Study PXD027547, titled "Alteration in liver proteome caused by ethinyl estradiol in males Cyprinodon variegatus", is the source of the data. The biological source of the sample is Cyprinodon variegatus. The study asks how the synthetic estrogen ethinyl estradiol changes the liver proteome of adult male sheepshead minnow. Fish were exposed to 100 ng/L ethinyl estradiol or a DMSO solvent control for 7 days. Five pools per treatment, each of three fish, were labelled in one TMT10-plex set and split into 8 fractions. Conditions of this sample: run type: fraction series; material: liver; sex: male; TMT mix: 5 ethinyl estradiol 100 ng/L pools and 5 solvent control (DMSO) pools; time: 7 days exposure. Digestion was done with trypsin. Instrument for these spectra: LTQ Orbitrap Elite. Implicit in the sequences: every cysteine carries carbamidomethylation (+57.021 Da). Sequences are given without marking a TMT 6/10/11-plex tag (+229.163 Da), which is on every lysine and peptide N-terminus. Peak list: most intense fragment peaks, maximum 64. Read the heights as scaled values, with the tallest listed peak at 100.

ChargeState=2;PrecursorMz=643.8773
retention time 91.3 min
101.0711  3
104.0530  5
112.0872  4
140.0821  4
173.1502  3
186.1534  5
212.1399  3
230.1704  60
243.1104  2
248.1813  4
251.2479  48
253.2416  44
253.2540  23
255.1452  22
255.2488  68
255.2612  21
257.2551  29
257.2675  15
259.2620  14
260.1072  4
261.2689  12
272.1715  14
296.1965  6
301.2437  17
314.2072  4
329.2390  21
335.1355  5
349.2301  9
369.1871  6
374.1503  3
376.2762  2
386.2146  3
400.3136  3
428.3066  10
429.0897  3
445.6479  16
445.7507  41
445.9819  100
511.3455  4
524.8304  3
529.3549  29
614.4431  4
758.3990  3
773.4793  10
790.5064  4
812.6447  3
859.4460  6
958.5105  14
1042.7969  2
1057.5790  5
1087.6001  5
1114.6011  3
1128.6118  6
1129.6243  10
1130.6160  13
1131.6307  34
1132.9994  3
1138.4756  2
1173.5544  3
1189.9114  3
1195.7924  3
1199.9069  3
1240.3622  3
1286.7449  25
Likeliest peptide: VVTIMQNPR [99%]
Modifications: only the fixed ones; Elemental formula: C53[13C]4H100N15[15N]O15S; Intensity explained: 30%; Backbone bonds with an ion: 6 of 8; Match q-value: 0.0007; Protein: Small ribosomal subunit protein uS13 (A0A3Q2CSD2); Residues: 67-75; Protein's organism: Cyprinodon variegatus; Observed mass: 1285.740 Da
Ions assigned: 101.0711 = imm Q, 104.0530 = imm M, 112.0872 = imm R-NH3, 230.1704 = whole tag, 255.1452 = y2-NH3, 272.1715 = y2, 301.2437 = a1, 329.2390 = b1, 369.1871 = y3-NH3, 386.2146 = y3, 400.3136 = a2, 428.3066 = b2, 511.3455 = b3-H2O, 529.3549 = b3, 758.3990 = y6, 773.4793 = b5, 859.4460 = y7, 958.5105 = y8, 1286.7449 = parent